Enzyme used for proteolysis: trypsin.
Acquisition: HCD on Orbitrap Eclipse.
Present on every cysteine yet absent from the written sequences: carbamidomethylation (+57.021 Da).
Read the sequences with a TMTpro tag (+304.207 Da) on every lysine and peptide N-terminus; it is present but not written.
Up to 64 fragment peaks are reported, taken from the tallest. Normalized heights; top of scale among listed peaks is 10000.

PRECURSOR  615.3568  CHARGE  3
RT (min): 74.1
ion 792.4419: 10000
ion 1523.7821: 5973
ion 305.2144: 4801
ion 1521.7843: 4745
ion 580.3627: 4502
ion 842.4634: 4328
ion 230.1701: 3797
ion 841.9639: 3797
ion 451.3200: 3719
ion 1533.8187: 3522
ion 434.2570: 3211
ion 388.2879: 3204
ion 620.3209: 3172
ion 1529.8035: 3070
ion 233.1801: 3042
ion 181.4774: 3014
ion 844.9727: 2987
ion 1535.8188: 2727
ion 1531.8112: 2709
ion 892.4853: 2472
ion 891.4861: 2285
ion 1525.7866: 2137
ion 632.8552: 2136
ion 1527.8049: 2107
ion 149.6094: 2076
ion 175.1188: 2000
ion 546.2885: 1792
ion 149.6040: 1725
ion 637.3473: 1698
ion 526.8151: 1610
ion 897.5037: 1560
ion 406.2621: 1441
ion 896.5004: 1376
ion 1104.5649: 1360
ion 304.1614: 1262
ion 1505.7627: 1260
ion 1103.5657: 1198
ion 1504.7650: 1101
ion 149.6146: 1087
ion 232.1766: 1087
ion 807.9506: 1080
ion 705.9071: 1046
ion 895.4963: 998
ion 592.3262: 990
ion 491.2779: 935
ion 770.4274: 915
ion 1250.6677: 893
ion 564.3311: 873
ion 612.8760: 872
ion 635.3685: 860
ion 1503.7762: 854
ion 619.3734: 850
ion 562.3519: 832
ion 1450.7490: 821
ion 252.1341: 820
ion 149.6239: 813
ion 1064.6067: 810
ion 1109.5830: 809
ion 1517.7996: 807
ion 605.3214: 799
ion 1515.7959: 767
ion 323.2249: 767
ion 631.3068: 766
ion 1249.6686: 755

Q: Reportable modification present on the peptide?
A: No modifications to list.

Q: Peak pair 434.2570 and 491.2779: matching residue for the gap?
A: The observed gap, 57.0209, agrees with the residue mass of glycine (G), 57.0215.

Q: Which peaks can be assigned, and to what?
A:
mz,ion
451.3200,y1 +K
580.3627,y2 +E
792.4419,y4 +PD
612.8760,y5++ +K
705.9071,y7++ +GE
434.2570,b1 +E
491.2779,b2 +G
620.3209,b3 +E
526.8151,b4++ +K
632.8552,b6++ +PD
562.3519,y2-H2O
406.2621,a1
592.3262,a3
619.3734,GEK internal
305.2144,whole tag

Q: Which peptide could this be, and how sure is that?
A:
#1 EGEKPDEK: 99%

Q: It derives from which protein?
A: Hypoxia up-regulated protein 1 (Hyou1, Q9JKR6, Mus musculus), residues 648 to 655.

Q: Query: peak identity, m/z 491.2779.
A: At m/z 491.2779: b2, corresponding to the first 2 residues (EG), charge 1+.

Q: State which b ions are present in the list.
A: b1, b2, b3, b4 and b6.